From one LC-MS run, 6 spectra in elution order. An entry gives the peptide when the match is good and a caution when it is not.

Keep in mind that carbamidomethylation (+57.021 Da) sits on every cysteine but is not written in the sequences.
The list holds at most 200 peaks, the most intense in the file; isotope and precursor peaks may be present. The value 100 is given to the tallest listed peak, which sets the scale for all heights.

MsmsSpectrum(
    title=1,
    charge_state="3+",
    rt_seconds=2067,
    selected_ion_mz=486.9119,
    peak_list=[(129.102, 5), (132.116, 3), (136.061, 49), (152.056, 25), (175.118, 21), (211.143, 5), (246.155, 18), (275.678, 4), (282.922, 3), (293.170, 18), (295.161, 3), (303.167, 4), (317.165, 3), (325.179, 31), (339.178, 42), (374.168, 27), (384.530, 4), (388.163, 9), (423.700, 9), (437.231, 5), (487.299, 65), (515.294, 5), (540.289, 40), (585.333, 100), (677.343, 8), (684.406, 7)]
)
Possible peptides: {"NRTS(ph)VHVPLEAR": "moderate", "NRT(ph)SVHVPLEAR": "very weak"}
Localization is not certain.
Assignments, assuming the first: 585.333 = y5; 339.178 = b6-H3PO4(2+); 540.289 = b5-H3PO4; 175.118 = y1; 246.155 = y2; 293.170 = y5(2+); 388.163 = b6(2+); 677.343 = b6-H3PO4; 684.406 = y6; 211.143 = internal-PL

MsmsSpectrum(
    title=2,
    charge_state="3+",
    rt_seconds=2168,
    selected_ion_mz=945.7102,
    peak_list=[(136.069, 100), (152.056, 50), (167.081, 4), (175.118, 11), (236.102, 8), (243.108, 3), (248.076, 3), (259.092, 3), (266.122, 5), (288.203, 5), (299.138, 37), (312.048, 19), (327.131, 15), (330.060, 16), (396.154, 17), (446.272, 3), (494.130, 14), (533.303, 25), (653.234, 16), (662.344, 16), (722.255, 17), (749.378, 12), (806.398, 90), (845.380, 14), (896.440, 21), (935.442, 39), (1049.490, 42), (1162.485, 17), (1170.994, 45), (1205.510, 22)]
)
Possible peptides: {"YYS(ph)PCEEHPAETNQNEGSESGTIR": "very strong"}
Assignments: 806.398 = y8; 1049.490 = y10; 935.442 = y9; 299.138 = a2; 533.303 = y5; 722.255 = b11(2+); 1162.485 = y21-H2O(2+); 396.154 = b3-H3PO4; 653.234 = b5-H3PO4; 662.344 = y6; 327.131 = b2; 494.130 = b3; 845.380 = y16(2+); 749.378 = y7; 175.118 = y1; 288.203 = y2; 446.272 = y4; 243.108 = internal-NQ; 259.092 = internal-EE

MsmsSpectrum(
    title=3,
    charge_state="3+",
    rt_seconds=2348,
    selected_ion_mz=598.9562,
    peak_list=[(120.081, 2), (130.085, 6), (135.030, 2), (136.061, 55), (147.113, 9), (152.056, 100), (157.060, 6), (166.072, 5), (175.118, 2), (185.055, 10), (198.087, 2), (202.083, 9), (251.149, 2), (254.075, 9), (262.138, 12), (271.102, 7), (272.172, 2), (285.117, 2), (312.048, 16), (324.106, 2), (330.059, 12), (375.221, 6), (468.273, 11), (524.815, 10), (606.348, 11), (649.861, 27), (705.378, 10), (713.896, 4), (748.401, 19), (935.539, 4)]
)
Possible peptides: {"SNS(ph)QSYIGRPIHLDK": "very strong"}
Assignments: 649.861 = y11(2+); 748.401 = y13-H3PO4(2+); 262.138 = y2; 606.348 = y10(2+); 468.273 = y8(2+); 185.055 = b2-NH3; 524.815 = y9(2+); 705.378 = y12-NH3(2+); 202.083 = b2; 147.113 = y1; 271.102 = b3-H3PO4; 375.221 = y3; 130.085 = y1-NH3; 713.896 = y12(2+); 935.539 = y8; 251.149 = internal-IH

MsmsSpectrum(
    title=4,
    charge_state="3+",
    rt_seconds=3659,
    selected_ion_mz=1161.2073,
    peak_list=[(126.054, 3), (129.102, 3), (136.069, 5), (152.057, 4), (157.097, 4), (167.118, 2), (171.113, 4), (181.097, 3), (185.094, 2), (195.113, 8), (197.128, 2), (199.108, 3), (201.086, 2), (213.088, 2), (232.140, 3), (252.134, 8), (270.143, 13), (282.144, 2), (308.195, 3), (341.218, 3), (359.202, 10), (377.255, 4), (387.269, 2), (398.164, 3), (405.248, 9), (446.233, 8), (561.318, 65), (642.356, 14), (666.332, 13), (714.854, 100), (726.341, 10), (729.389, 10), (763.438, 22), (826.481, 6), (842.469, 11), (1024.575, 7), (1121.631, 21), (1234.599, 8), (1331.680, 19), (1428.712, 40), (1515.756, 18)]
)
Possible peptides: {"SSPGLYTS(ph)PGQDSLQPTAVSPPYGGDISPVSPSR": "very weak", "SS(ph)PGLYTSPGQDSLQPTAVSPPYGGDISPVSPSR": "very weak", "S(ph)SPGLYTSPGQDSLQPTAVSPPYGGDISPVSPSR": "very weak", "SSPGLY(ph)TSPGQDSLQPTAVSPPYGGDISPVSPSR": "very weak"}
Localization is not certain.
Assignments, assuming the first: 714.854 = y14(2+); 1428.712 = y14; 1331.680 = y13; 1515.756 = y15; 642.356 = y6; 666.332 = y13(2+); 270.143 = internal-PTA; 842.469 = y8; 359.202 = y3; 729.389 = y7; 446.233 = y4; 195.113 = internal-PP; 1234.599 = y12; 252.134 = internal-PTA-H2O; 171.113 = internal-GL; 157.097 = internal-SP-CO; 398.164 = internal-PGQD; 181.097 = internal-PT-H2O; 199.108 = internal-PT; 197.128 = internal-PV; 185.094 = internal-SP; 167.118 = internal-PP-CO; 282.144 = internal-SPP

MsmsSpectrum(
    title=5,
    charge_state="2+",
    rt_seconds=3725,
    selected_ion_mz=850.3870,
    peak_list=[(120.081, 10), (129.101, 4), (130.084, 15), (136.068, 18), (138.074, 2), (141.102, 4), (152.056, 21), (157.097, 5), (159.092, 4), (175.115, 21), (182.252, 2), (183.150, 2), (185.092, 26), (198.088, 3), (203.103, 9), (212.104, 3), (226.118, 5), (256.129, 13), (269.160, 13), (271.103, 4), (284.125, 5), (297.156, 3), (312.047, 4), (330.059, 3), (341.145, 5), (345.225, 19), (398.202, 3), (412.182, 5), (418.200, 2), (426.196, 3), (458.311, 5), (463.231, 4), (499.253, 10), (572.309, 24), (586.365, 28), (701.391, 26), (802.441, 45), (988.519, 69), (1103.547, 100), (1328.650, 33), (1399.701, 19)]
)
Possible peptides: {"TTAGS(ph)VDWTDQLGLR": "very strong"}
Assignments: 1103.547 = y9; 988.519 = y8; 802.441 = y7; 1328.650 = y12-H3PO4; 586.365 = y5; 185.092 = b2-H2O; 701.391 = y6; 345.225 = y3; 1399.701 = y13-H3PO4; 256.129 = b3-H2O; 499.253 = b6-H3PO4; 203.103 = b2; 458.311 = y4; 159.092 = W immonium

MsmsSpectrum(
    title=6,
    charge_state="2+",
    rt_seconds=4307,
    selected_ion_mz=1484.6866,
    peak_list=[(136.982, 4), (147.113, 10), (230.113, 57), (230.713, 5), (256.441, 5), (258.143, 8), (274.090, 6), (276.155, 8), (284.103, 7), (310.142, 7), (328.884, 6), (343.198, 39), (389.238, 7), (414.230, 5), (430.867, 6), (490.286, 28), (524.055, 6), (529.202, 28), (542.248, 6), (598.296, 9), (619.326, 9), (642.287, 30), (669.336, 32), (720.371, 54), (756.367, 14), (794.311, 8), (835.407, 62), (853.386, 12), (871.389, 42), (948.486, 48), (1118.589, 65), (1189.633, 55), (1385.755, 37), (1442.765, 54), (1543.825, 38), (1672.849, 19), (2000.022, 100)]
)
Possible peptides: {"TQLAS(ph)WSDPTEETGPVAGILDTETLEK": "weak", "TQLASWS(ph)DPTEETGPVAGILDTETLEK": "weak"}
Localization is not certain.
Assignments, assuming the first: 2000.022 = y19; 1118.589 = y10; 835.407 = y7; 230.113 = b2; 1189.633 = y11; 1442.765 = y14; 720.371 = y6; 948.486 = y8; 871.389 = b8-H3PO4; 343.198 = b3; 1543.825 = y15; 1385.755 = y13; 669.336 = b6-H3PO4; 490.286 = y4; 1672.849 = y16; 756.367 = b7-H3PO4; 147.113 = y1; 619.326 = y5; 276.155 = y2; 258.143 = y2-H2O; 389.238 = y3; 414.230 = b4

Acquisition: The biological material was derived from Homo sapiens. The sample: material: cancer cell line. Protease for the digest: trypsin. The experiment used Q Exactive Plus as its mass spectrometer.